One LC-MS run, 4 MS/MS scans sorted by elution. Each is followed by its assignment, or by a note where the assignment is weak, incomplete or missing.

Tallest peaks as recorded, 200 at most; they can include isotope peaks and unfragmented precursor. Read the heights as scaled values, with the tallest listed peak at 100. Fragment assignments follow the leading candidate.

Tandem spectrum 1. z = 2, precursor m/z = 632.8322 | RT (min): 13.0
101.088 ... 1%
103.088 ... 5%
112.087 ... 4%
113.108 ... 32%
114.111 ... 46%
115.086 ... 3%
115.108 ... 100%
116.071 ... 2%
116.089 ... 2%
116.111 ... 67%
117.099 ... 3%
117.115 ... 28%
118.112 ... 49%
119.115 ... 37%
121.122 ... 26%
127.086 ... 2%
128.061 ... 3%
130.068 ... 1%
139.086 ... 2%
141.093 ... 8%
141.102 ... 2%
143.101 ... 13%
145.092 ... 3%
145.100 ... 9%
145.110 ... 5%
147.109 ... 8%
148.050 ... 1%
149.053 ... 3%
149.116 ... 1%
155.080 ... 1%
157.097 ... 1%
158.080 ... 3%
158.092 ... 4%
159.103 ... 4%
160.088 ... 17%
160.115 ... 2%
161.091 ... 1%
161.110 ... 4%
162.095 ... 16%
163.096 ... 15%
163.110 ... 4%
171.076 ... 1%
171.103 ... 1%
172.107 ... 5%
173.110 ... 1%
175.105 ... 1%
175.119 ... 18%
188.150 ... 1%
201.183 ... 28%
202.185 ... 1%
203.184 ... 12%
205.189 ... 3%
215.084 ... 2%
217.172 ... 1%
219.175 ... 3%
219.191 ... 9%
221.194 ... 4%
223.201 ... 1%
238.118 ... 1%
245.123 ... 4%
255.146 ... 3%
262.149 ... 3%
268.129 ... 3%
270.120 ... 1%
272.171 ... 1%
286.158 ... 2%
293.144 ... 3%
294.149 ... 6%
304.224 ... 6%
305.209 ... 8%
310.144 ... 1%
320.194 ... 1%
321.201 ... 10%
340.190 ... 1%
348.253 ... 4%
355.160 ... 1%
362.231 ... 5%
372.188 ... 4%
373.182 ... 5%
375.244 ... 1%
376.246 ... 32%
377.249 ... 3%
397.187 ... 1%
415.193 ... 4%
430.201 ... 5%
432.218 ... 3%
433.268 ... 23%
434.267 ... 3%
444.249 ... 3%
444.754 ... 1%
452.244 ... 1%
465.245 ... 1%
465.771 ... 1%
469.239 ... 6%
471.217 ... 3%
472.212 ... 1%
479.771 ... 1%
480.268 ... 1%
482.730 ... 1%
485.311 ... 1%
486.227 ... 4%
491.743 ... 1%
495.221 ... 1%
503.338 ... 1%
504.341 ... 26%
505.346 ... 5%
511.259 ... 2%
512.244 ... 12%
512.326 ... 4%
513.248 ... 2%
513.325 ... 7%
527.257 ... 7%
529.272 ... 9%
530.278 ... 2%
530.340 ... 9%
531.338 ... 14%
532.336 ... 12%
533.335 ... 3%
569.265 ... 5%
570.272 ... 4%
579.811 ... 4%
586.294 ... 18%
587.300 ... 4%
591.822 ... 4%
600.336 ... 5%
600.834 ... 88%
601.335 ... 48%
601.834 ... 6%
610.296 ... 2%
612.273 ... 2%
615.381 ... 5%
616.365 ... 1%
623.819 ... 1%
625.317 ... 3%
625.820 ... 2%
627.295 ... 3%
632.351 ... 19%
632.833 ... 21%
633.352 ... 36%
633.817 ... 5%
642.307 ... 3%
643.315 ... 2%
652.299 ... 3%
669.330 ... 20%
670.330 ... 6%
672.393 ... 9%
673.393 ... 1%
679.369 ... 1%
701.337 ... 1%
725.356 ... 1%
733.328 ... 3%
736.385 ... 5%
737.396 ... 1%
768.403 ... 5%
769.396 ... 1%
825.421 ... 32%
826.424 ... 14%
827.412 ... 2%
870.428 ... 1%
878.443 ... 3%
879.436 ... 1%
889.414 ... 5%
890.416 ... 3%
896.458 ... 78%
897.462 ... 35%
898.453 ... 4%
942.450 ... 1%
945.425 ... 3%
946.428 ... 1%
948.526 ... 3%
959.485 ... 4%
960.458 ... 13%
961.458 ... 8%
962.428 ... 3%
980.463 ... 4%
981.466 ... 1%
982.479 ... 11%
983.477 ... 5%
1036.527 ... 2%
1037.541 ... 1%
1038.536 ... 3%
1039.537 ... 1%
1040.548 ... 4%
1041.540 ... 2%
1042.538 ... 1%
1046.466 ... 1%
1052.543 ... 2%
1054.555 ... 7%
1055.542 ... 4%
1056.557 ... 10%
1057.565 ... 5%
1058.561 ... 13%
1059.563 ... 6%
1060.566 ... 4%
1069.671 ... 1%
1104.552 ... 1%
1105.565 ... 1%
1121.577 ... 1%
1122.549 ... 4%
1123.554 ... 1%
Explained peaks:
175.119,y1
262.149,y2
432.218,y4
529.272,y5
586.294,y6
733.328,y7
889.414,y9
376.246,b1
433.268,b2
679.369,b4
736.385,b5
158.092,y1-NH3
245.123,y2-NH3
415.193,y4-NH3
511.259,y5-H2O
512.244,y5-NH3
569.265,y6-NH3
669.330,y7-CH4SO
825.421,y9-CH4SO
672.393,b5-CH4SO
348.253,a1
504.341,a3
600.834,parent-CH4SO(2+)
623.819,parent-H2O(2+)
632.833,parent(2+)
268.129,internal GPP[Oxidation]
355.160,internal PP[Oxidation]GS
112.087,imm(R-NH3)
305.209,whole tag
113.108,reporter ion
114.111,reporter ion
115.108,reporter ion
116.111,reporter ion
117.115,reporter ion
118.112,reporter ion
119.115,reporter ion
121.122,reporter ion
377.249,b1 M+1
434.267,b2 M+1
505.346,a3 M+1
513.248,y5-NH3 M+1
530.278,y5 M+1
570.272,y6-NH3 M+1
587.300,y6 M+1
601.335,parent-CH4SO(2+) M+1
601.834,parent-CH4SO(2+) M+2
670.330,y7-CH4SO M+1
673.393,b5-CH4SO M+1
826.424,y9-CH4SO M+1
890.416,y9 M+1
Potential peptides:
1. [iTRAQ8plex]-AGVM[Oxidation]GPP[Oxidation]GSR (confidence 75%)

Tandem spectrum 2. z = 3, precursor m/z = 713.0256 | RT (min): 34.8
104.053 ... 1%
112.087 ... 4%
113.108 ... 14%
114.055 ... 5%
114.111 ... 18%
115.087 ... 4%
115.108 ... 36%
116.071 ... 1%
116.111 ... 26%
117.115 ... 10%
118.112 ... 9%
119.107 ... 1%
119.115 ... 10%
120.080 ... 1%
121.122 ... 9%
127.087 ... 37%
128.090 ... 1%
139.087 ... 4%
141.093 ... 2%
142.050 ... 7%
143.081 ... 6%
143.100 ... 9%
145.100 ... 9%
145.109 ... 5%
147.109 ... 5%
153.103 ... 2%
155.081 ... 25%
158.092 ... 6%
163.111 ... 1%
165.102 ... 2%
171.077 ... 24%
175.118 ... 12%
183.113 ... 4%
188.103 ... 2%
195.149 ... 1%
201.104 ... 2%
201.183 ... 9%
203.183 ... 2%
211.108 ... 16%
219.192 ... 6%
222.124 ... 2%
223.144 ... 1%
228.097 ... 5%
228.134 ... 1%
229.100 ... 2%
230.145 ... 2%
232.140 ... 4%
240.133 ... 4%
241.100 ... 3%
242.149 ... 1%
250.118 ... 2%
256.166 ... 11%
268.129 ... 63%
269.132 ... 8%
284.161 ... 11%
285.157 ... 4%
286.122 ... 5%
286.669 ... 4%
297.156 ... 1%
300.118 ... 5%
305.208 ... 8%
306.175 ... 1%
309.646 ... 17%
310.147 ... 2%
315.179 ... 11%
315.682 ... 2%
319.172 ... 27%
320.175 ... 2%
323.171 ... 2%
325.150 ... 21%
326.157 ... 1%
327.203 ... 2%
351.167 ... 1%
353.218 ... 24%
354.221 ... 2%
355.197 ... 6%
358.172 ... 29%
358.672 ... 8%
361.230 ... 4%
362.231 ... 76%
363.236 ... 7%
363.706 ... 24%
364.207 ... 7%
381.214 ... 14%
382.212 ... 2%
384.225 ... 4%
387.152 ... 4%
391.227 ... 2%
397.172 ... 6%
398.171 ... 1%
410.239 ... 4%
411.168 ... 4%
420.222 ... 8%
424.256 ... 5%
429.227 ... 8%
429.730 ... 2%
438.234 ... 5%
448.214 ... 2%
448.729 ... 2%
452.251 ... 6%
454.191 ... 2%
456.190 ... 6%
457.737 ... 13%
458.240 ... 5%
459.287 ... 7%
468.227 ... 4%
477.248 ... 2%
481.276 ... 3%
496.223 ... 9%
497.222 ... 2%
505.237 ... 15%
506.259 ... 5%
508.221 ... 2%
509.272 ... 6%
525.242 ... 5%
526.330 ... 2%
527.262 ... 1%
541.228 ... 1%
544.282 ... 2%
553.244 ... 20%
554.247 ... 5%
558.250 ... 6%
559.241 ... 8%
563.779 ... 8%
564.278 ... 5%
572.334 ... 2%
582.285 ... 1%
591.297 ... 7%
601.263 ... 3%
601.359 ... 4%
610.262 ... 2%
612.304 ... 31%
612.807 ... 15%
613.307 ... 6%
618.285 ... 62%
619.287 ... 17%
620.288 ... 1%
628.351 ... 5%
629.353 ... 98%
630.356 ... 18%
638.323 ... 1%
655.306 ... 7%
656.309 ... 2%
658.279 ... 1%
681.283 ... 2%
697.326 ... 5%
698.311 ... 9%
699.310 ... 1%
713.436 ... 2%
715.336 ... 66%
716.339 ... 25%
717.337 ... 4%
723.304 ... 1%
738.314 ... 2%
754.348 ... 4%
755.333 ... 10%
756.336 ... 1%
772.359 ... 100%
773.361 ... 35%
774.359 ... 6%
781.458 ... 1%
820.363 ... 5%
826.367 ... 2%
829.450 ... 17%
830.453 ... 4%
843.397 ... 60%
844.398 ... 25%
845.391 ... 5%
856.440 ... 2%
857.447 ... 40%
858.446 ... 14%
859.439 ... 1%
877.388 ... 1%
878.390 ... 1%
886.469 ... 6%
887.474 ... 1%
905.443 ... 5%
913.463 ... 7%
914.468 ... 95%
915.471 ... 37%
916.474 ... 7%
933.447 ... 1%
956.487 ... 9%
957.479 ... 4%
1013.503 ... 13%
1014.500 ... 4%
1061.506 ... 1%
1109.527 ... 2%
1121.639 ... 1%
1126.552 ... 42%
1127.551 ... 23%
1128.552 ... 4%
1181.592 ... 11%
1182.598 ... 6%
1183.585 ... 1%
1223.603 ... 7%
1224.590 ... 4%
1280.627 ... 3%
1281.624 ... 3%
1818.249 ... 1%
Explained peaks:
175.118,y1
232.140,y2
319.172,y3
448.214,y4
505.237,y5
618.285,y6
309.646,y6(2+)
715.336,y7
358.172,y7(2+)
772.359,y8
843.397,y9
956.487,y10
1013.503,y11
1126.552,y12
563.779,y12(2+)
1223.603,y13
612.304,y13(2+)
1280.627,y14
362.231,b1
459.287,b2
572.334,b3
629.353,b4
857.447,b6
914.468,b7
1181.592,b10
158.092,y1-NH3
601.263,y6-NH3
697.326,y7-H2O
698.311,y7-NH3
754.348,y8-H2O
755.333,y8-NH3
826.367,y9-NH3
1109.527,y12-NH3
601.359,a4
829.450,a6
127.087,internal GP-CO
143.081,internal P[Oxidation]G-CO
155.081,internal GP
171.077,internal P[Oxidation]G
183.113,internal PP[Oxidation]-CO
201.104,internal PM-CO
211.108,internal PP[Oxidation]
229.100,internal PM
242.149,internal GLA
268.129,internal PP[Oxidation]G
284.161,internal P[Oxidation]GL
286.122,internal GPM
300.118,internal P[Oxidation]GE
325.150,internal GPP[Oxidation]G
355.197,internal P[Oxidation]GLA
381.214,internal PP[Oxidation]GL
387.152,internal P[Oxidation]GES
397.172,internal PP[Oxidation]GE
452.251,internal PP[Oxidation]GLA
456.190,internal P[Oxidation]GPMG
496.223,internal PP[Oxidation]GPM
509.272,internal PP[Oxidation]GLAG
541.228,internal PP[Oxidation]GESG
553.244,internal PP[Oxidation]GPMG
104.053,imm(M)
112.087,imm(R-NH3)
113.108,reporter ion
114.111,reporter ion
115.108,reporter ion
116.111,reporter ion
117.115,reporter ion
118.112,reporter ion
119.107,reporter ion
119.115,reporter ion
121.122,reporter ion
128.090,internal GP-CO M+1
269.132,internal PP[Oxidation]G M+1
310.147,y6(2+) M+1
320.175,y3 M+1
326.157,internal GPP[Oxidation]G M+1
358.672,y7(2+) M+1
363.236,b1 M+1
497.222,internal PP[Oxidation]GPM M+1
554.247,internal PP[Oxidation]GPMG M+1
564.278,y12(2+) M+1
612.807,y13(2+) M+1
613.307,y13(2+) M+2
619.287,y6 M+1
620.288,y6 M+2
630.356,b4 M+1
699.310,y7-NH3 M+1
716.339,y7 M+1
717.337,y7 M+2
756.336,y8-NH3 M+1
773.361,y8 M+1
774.359,y8 M+2
830.453,a6 M+1
844.398,y9 M+1
858.446,b6 M+1
915.471,b7 M+1
916.474,b7 M+2
1014.500,y11 M+1
1127.551,y12 M+1
1128.552,y12 M+2
1182.598,b10 M+1
1281.624,y14 M+1
Potential peptides:
1. [iTRAQ8plex]-GPP[Oxidation]GPMGPP[Oxidation]GLAGPP[Oxidation]GESGR (confidence 90%)

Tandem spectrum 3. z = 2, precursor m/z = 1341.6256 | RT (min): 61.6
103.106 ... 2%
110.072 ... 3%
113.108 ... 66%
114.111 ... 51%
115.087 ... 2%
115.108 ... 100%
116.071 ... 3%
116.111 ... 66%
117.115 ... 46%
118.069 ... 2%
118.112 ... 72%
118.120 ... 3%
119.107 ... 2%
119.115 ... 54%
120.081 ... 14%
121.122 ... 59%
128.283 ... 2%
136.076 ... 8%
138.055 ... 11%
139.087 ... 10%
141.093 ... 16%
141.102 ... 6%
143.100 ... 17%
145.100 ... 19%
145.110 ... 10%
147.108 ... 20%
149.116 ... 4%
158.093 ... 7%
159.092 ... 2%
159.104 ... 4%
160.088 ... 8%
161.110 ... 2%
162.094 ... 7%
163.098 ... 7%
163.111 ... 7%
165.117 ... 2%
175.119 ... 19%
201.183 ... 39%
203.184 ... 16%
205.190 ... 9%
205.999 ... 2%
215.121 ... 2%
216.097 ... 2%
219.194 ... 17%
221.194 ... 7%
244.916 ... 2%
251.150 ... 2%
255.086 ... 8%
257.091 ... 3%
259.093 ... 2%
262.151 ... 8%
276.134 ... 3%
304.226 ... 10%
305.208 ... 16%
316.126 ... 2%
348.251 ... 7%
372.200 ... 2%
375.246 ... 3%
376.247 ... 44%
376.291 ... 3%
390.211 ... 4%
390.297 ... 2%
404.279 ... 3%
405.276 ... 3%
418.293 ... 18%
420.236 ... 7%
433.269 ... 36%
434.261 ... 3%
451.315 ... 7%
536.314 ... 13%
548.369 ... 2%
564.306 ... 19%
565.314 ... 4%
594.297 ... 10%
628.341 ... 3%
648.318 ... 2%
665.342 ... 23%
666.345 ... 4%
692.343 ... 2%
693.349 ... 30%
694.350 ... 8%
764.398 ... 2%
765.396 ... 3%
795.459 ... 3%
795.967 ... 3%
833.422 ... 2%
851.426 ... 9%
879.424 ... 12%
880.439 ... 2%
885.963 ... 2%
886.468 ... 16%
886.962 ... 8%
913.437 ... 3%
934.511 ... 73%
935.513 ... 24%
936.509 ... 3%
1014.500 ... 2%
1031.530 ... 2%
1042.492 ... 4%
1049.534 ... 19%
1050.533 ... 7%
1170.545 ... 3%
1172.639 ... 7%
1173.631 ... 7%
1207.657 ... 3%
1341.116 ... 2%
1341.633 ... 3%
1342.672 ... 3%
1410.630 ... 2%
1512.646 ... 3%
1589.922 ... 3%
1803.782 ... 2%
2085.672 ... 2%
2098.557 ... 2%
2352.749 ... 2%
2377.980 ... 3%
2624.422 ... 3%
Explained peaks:
175.119,y1
262.151,y2
390.211,y3
594.297,y5
665.342,y6
764.398,y7
934.511,y9
1049.534,y10
1410.630,y13
376.247,b1
433.269,b2
564.306,b3
693.349,b4
879.424,b5
1042.492,b6
1170.545,b7
158.093,y1-NH3
372.200,y3-H2O
648.318,y6-NH3
1031.530,y10-H2O
348.251,a1
405.276,a2
536.314,a3
1014.500,a6
1341.116,parent(2+)
216.097,internal QS
276.134,internal FQ
316.126,internal EW
136.076,imm(Y)
159.092,imm(W)
305.208,whole tag
113.108,reporter ion
114.111,reporter ion
115.108,reporter ion
116.111,reporter ion
117.115,reporter ion
118.112,reporter ion
118.120,reporter ion
119.107,reporter ion
119.115,reporter ion
121.122,reporter ion
565.314,b3 M+1
666.345,y6 M+1
694.350,b4 M+1
765.396,y7 M+1
935.513,y9 M+1
936.509,y9 M+2
1050.533,y10 M+1
Potential peptides:
1. [iTRAQ8plex]-AGMEWYQTC[Carbamidomethyl]SNN[Deamidated]GLVAGFQSR selected as M+1 (confidence 90%)

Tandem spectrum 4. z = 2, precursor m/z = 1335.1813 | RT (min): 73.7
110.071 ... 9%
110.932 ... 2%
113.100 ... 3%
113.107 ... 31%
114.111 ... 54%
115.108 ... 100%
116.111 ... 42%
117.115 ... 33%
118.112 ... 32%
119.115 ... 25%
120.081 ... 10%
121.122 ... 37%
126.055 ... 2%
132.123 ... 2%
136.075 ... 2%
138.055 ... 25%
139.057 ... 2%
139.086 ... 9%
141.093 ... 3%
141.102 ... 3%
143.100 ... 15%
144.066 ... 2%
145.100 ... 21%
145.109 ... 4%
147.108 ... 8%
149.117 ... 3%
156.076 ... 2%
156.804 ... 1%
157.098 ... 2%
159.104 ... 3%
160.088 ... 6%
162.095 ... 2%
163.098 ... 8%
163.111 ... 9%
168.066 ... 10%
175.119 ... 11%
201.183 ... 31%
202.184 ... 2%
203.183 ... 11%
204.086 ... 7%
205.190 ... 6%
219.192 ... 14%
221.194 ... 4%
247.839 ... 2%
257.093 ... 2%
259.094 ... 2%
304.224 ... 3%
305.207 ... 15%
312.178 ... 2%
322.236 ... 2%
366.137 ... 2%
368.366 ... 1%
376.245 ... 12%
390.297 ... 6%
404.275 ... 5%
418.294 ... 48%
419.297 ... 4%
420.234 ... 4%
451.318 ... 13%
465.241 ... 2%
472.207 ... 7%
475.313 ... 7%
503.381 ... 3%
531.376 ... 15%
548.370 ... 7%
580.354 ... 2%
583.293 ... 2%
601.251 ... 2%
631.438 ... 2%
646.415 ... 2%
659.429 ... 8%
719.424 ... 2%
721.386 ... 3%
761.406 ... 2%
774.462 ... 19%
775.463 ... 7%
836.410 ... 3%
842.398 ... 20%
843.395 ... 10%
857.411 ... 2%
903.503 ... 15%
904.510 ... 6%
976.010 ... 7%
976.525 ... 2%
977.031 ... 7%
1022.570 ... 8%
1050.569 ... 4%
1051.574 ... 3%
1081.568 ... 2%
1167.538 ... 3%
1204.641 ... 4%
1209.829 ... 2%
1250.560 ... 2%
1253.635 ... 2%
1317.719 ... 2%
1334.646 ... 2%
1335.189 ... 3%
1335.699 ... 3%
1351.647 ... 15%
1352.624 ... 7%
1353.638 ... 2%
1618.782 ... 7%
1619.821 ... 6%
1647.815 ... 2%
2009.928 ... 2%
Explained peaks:
175.119,y1
312.178,y2
472.207,y3
601.251,y4
842.398,y7
1167.538,y10
1351.647,y12
1618.782,y15
2009.928,y18
418.294,b1
531.376,b2
659.429,b3
774.462,b4
903.503,b5
1050.569,b6
1204.641,b8
1317.719,b9
390.297,a1
503.381,a2
631.438,a3
1022.570,a6
110.071,imm(H)
113.107,reporter ion
114.111,reporter ion
115.108,reporter ion
116.111,reporter ion
117.115,reporter ion
118.112,reporter ion
119.115,reporter ion
121.122,reporter ion
419.297,b1 M+1
775.463,b4 M+1
843.395,y7 M+1
904.510,b5 M+1
1051.574,b6 M+1
Potential peptides:
1. [iTRAQ8plex]-LLQDEFPGIPSPLDAAVEC[Carbamidomethyl]HR selected as M+1 (confidence 99%)

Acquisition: Derived from Homo sapiens. Tissue ground in liquid nitrogen, extracted in SDS/DTT/Tris buffer at 95 °C with sonication, tryptic digestion, iTRAQ labelling, LC-MS/MS on a Q Exactive. Protease: trypsin. Tandem mass spectra were obtained on Q Exactive.